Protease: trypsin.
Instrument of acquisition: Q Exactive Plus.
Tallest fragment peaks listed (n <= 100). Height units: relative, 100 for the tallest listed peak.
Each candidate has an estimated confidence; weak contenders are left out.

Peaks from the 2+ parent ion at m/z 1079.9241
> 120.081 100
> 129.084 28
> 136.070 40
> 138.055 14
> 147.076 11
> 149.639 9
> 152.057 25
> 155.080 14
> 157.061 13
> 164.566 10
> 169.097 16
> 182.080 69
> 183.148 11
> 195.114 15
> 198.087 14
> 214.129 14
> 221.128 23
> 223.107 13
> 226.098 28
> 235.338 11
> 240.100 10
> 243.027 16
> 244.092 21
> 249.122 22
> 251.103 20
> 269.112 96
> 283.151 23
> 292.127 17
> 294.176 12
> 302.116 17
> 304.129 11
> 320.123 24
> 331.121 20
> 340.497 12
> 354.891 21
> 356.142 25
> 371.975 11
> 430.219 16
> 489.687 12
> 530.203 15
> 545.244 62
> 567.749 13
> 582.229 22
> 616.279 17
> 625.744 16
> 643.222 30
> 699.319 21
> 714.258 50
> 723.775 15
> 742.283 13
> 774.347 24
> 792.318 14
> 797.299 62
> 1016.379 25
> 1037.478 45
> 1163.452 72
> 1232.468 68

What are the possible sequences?
RGS(+79.97)FDATGSGFSMTFSSSSY
Match probability: 99%

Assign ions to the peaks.
F immonium = 120.08, y_2 = 269.11, b_11 = 1163.45, y_1 = 182.08, b_12-H2O = 1232.47, b_7-H2O = 797.30, b_5-H3PO4 = 545.24, b_6 = 714.26, b_5 = 643.22, y_3 = 356.14, b_10 = 1016.38, b_8-H3PO4 = 774.35, int. TF-CO = 221.13, b_3-H3PO4 = 283.15, int. TF = 249.12, b_11^2 = 582.23, y_2-H2O = 251.10, int. SGF = 292.13, b_6-H3PO4 = 616.28, b_4-H3PO4 = 430.22, b_12^2 = 625.74, y_5 = 530.20, b_2 = 214.13

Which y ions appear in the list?
y1, y2, y3 and y5.